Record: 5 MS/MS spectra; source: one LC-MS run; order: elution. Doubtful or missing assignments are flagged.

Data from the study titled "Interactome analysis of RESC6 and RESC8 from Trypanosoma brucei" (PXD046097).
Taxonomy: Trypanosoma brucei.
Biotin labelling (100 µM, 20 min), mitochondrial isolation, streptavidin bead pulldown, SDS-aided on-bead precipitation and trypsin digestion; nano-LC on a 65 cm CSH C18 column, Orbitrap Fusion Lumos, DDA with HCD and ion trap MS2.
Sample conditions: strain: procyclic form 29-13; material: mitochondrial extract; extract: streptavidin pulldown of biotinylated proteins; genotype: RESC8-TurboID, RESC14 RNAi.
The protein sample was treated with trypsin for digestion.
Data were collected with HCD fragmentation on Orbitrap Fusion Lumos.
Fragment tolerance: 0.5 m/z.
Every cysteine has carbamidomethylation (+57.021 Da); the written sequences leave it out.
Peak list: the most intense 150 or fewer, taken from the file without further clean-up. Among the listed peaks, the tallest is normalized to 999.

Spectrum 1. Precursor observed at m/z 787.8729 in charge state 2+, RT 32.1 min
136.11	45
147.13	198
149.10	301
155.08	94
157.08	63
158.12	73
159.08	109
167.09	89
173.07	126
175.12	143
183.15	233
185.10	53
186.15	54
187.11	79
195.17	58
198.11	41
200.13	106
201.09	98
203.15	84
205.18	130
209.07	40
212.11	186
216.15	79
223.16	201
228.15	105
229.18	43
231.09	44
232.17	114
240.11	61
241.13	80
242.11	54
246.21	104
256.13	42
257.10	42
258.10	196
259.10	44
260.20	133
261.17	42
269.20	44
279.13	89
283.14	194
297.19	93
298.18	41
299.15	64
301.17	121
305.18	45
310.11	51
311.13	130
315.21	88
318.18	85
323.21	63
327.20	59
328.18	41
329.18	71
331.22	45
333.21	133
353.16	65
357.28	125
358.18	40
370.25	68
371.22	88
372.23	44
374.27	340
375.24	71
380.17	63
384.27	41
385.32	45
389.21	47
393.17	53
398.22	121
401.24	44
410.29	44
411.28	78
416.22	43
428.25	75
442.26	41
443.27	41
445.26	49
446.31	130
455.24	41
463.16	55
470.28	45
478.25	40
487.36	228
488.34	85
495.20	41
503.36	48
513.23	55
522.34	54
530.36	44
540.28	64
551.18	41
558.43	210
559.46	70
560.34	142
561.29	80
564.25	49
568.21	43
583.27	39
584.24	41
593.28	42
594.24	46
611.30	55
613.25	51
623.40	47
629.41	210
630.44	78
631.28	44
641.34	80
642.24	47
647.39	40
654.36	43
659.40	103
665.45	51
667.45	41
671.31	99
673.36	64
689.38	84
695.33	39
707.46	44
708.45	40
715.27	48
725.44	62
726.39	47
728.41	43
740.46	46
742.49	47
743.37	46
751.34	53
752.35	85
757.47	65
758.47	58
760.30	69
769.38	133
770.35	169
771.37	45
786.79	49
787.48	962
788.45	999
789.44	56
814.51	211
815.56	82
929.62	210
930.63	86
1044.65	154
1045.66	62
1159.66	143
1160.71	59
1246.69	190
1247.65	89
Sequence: EAGASDDN[Deamidated]GQAAINIK (prob. 90%) or EAGASDDNGQ[Deamidated]AAINIK (prob. 5%)
The fragments leave the site open.
Formula: C63H103N19O28 | Calculated monoisotopic mass: 1573.7220 Da | Protein match: Electon transport protein SCO1/SCO2, putative (Tb09.160.1140, Q38FS2) | Residues the ladder does not order: E1-A2
Peak identities for the first candidate: y1 at 147.13 | a2 at 173.07 | b2-H2O at 183.15 | b2 at 201.09 | b3-H2O at 240.11 | b3 at 258.10 | y2 at 260.20 | a4 at 301.17 | b4-H2O at 311.13 | b4 at 329.18 | y3 at 374.27 | y3 iso1 at 375.24 | b5-H2O at 398.22 | b5 at 416.22 | y4-NH3 at 470.28 | y4 at 487.36 | y4 iso1 at 488.34 | b6-H2O at 513.23 | y5 at 558.43 | y5 iso1 at 559.46 | y6 at 629.41 | y6 iso1 at 630.44 | y13^2+ at 659.40 | y7-NH3 at 740.46 | y7 at 757.47 | y8 at 814.51 | y8 iso1 at 815.56 | y9 at 929.62 | y9 iso1 at 930.63 | y10 at 1044.65 | y10 iso1 at 1045.66 | y11 at 1159.66 | y11 iso1 at 1160.71 | y12 at 1246.69 | y12 iso1 at 1247.65

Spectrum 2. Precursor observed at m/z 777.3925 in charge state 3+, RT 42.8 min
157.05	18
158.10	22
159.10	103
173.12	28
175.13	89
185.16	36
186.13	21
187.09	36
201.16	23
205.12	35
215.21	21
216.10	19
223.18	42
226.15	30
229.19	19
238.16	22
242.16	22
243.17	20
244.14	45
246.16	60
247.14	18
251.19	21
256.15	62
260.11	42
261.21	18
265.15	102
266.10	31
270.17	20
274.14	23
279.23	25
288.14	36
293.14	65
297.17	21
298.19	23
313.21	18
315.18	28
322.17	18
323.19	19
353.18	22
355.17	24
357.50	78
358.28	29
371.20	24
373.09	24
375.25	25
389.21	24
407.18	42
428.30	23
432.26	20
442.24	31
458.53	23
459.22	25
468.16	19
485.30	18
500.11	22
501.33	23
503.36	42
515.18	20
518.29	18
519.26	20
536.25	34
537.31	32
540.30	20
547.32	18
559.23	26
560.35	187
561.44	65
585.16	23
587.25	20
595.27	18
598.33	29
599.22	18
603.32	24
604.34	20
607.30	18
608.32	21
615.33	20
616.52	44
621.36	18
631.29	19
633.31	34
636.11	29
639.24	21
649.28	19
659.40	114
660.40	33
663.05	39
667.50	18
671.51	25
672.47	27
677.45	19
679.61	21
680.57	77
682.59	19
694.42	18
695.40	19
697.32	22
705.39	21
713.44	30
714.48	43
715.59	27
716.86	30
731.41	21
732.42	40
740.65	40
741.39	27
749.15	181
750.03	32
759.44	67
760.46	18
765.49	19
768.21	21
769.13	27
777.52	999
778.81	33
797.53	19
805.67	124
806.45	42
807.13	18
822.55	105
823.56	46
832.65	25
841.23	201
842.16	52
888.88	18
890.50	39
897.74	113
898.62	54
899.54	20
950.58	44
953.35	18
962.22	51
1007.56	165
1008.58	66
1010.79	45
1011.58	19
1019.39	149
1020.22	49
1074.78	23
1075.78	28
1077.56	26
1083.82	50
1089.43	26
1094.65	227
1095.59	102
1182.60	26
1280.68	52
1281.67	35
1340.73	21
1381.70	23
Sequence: YENELALHQSVESDVNGLRR with an M+1 precursor (prob. 90%) or YENELALHQSVESDVN[Deamidated]GLRR (prob. 5%)
A deamidated peptide is hard to tell from a heavier isotope of the unmodified one.
Formula: C98H157N31O35 | Calculated monoisotopic mass: 2328.1458 Da | Residues the ladder does not order: S10-D14, G17-R19
Peak identities for the first candidate: y1-H2O at 157.05 | y1 at 175.13 | a2 at 265.15 | b2 at 293.14 | y2-H2O at 313.21 | b3 at 407.18 | y4 at 501.33 | b4-H2O at 518.29 | b4 at 536.25 | y11-H2O^2+ at 607.30 | y5 at 615.33 | y11^2+ at 616.52 | a5 at 621.36 | b5-H2O at 631.29 | b5 at 649.28 | y12^2+ at 680.57 | y6 at 714.48 | y13^2+ at 749.15 | y14^2+ at 805.67 | y15^2+ at 841.23 | y16^2+ at 897.74 | y17^2+ at 962.22 | y18^2+ at 1019.39 | y19^2+ at 1083.82

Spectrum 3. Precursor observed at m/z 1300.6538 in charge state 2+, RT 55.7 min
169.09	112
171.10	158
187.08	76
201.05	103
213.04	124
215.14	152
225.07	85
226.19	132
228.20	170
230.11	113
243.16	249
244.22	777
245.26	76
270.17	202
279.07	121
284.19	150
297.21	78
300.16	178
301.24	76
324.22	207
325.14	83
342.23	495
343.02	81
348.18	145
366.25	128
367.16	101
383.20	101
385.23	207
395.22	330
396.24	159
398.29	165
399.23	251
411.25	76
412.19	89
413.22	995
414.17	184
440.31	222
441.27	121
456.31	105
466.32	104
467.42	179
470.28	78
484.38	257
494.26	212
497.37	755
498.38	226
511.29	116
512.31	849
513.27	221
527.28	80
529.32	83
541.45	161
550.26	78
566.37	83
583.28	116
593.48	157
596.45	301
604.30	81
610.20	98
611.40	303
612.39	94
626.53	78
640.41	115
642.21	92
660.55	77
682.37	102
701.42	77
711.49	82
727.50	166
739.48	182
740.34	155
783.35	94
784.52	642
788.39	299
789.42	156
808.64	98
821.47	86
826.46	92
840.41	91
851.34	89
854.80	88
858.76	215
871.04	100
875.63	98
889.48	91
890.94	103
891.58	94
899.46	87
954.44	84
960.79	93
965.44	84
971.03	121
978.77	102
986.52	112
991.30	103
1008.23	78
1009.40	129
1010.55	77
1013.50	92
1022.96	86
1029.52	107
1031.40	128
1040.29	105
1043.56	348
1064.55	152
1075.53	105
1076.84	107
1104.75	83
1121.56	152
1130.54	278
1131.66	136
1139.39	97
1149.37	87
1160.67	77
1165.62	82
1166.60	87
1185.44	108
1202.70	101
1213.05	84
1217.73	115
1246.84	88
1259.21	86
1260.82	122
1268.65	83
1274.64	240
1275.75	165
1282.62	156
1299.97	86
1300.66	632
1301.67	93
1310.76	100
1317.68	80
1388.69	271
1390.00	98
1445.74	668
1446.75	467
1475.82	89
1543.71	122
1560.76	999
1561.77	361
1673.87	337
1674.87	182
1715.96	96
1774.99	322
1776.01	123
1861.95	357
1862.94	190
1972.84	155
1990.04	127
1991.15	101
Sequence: ELVAVVQSTLN[Deamidated]GNGSSGSDGMVGPVPK (prob. 65%) or ELVAVVQSTLNGN[Deamidated]GSSGSDGMVGPVPK (prob. 30%)
The fragments leave the site open.
Protein match: Prokaryotic-type class I peptide chain release factors domain-containing protein (Tb10.70.7440, Q38CG3)
Peak identities for the first candidate: a2 at 215.14 | b2-H2O at 225.07 | y2-H2O or b2-NH3 at 226.19 | b2 at 243.16 | y2 at 244.22 | b3-H2O at 324.22 | b3 at 342.23 | a4 at 385.23 | b4-H2O at 395.22 | b4 at 413.22 | b4 iso1 at 414.17 | y4 at 440.31 | a5 at 484.38 | b5-H2O at 494.26 | y5 at 497.37 | y5 iso1 at 498.38 | b5 at 512.31 | b5 iso1 at 513.27 | b6-H2O at 593.48 | y6 at 596.45 | b6 at 611.40 | b6 iso1 at 612.39 | a7 at 711.49 | y7 at 727.50 | b7 at 739.48 | y8 at 784.52 | b8 at 826.46 | y9 at 899.46 | y10 at 986.52 | y11 at 1043.56 | y12 at 1130.54 | y12 iso1 at 1131.66 | y13 at 1217.73 | y14 at 1274.64 | y14 iso1 at 1275.75 | y15 at 1388.69 | y16 at 1445.74 | y16 iso1 at 1446.75 | y17-NH3 at 1543.71 | y17 at 1560.76 | y17 iso1 at 1561.77 | y18 at 1673.87 | y18 iso1 at 1674.87 | y19 at 1774.99 | y19 iso1 at 1776.01 | y20 at 1861.95 | y20 iso1 at 1862.94 | y21 at 1990.04 | y21 iso1 at 1991.15

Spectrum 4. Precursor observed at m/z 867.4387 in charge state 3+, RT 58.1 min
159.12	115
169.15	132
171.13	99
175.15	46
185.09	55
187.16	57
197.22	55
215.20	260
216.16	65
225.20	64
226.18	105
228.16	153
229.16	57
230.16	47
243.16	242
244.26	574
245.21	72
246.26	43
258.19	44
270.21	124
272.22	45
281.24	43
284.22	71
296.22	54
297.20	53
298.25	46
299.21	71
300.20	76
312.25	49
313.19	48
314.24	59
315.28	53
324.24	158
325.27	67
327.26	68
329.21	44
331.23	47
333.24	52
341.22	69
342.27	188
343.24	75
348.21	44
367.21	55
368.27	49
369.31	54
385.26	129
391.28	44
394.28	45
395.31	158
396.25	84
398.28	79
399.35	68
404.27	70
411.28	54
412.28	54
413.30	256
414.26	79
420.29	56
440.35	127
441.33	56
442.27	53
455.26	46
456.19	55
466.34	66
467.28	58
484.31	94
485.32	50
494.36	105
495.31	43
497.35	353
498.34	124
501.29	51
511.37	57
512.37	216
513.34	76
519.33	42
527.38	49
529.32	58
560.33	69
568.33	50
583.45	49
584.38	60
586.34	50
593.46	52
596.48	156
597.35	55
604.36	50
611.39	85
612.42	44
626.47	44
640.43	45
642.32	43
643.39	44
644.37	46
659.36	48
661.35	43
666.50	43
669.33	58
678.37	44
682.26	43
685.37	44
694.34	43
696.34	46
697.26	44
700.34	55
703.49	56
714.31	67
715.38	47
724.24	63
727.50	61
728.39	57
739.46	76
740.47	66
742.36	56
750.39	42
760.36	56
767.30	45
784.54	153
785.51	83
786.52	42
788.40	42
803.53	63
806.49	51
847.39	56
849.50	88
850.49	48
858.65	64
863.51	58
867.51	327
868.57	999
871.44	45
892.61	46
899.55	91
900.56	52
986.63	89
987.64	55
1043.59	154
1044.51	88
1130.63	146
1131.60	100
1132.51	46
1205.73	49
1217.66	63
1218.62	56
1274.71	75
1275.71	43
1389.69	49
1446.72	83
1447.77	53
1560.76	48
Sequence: ELVAVVQSTLNGN[Deamidated]GSSGSDGMVGPVPK (prob. 55%) or ELVAVVQSTLN[Deamidated]GNGSSGSDGMVGPVPK (prob. 25%) or ELVAVVQSTLNGNGSSGSDGMVGPVPK with an M+1 precursor (prob. 5%)
A deamidated peptide is hard to tell from a heavier isotope of the unmodified one.
Protein match: Prokaryotic-type class I peptide chain release factors domain-containing protein (Tb10.70.7440, Q38CG3)
Peak identities for the first candidate: a2 at 215.20 | b2-H2O at 225.20 | y2-H2O or b2-NH3 at 226.18 | b2 at 243.16 | y2 at 244.26 | a3 at 314.24 | b3-H2O at 324.24 | b3 at 342.27 | b4-H2O at 395.31 | b4 at 413.30 | b4 iso1 at 414.26 | y4 at 440.35 | y5 at 497.35 | y5 iso1 at 498.34 | b5 at 512.37 | b5 iso1 at 513.34 | a6 at 583.45 | b6-H2O at 593.46 | y6 at 596.48 | y6 iso1 at 597.35 | b6 at 611.39 | b6 iso1 at 612.42 | y7 at 727.50 | b7 at 739.46 | y8 at 784.54 | y8 iso1 at 785.51 | y9 at 899.55 | y9 iso1 at 900.56 | y10 at 986.63 | y10 iso1 at 987.64 | y11 at 1043.59 | y11 iso1 at 1044.51 | y12 at 1130.63 | y12 iso1 at 1131.60 | y13 at 1217.66 | y14 at 1274.71 | y14 iso1 at 1275.71 | y15 at 1389.69 | y16 at 1446.72 | y16 iso1 at 1447.77 | y17 at 1560.76

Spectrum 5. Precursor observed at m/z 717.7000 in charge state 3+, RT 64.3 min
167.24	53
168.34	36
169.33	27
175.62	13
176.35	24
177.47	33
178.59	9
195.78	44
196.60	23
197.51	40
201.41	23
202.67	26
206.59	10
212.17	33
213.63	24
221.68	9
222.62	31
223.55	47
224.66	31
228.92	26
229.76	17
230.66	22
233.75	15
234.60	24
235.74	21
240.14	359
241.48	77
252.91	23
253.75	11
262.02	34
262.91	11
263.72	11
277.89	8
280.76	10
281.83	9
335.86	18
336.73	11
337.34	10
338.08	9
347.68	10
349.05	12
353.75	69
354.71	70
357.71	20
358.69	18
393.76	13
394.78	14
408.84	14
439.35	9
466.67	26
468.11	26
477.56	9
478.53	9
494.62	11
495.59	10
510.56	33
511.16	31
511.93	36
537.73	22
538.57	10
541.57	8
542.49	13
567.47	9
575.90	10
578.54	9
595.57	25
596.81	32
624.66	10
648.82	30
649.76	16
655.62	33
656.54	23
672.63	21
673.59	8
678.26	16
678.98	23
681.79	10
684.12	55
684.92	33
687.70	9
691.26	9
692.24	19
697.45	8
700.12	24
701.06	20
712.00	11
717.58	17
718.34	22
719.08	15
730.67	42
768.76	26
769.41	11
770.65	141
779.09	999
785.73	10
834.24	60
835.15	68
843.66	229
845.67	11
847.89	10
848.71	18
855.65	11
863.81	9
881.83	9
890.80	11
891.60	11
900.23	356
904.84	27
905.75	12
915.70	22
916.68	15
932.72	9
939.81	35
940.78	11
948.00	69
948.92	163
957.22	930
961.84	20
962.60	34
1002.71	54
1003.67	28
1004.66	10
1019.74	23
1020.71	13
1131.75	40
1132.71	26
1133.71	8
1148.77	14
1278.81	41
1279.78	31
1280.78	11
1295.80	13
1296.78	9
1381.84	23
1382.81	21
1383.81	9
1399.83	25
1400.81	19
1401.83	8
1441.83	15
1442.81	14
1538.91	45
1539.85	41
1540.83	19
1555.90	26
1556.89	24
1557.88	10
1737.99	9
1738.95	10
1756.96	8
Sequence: THNLEPYFESFINN[Deamidated]LRR (prob. 60%) or THNLEPYFESFIN[Deamidated]NLRR (prob. 30%)
The fragments leave the site open.
Protein match: Keratin, type II cytoskeletal 1 (KRT1, P04264)
Peak identities for the first candidate: y10^2+ at 648.82 | y12-NH3^2+ at 770.65 | y12^2+ at 779.09 | y13^2+ at 843.66 | y14^2+ at 900.23 | y15-NH3^2+ at 948.92 | y15^2+ at 957.22